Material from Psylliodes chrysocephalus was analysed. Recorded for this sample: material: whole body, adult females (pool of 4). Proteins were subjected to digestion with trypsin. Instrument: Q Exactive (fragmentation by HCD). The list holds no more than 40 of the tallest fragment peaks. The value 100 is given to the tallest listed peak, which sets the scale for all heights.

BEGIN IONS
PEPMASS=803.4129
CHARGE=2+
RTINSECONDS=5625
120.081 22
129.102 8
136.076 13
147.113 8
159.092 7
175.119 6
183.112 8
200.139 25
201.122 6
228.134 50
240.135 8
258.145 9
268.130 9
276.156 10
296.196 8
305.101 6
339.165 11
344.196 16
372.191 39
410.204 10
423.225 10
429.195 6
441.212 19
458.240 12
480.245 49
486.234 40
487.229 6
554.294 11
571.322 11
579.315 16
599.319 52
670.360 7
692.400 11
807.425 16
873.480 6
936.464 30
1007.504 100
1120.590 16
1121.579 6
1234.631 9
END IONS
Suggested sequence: (-17.03)-QFINIAEDLVGFEK, 99%
Theoretical neutral mass: 1604.8086 Da
Intensity explained: 80%
Protein match: Pesticidal crystal protein domain-containing protein (PSYICH_LOCUS13153, A0A9P0D2R2)
Location: 212-225
Protein's organism: Psylliodes chrysocephalus
Precursor neutral mass: 1604.811 Da
Order not fixed by the main ion series: Q1-I3
Peak assignments: y9 = 1007.504 | b5 = 599.319 | internal-IN = 228.134 | y4 = 480.245 | b4 = 486.234 | b3 = 372.191 | y8 = 936.464 | internal-IN-28 = 200.139 | F immonium = 120.081 | y7 = 807.425 | y5 = 579.315 | a3 = 344.196 | y10 = 1120.590 | a4 = 458.240 | a5 = 571.322 | y6 = 692.400 | y2 = 276.156 | y3 = 423.225 | y11 = 1234.631 | y2-18 = 258.145 | y1-18 = 129.102 | y1 = 147.113 | b6 = 670.360 | internal-IAED = 429.195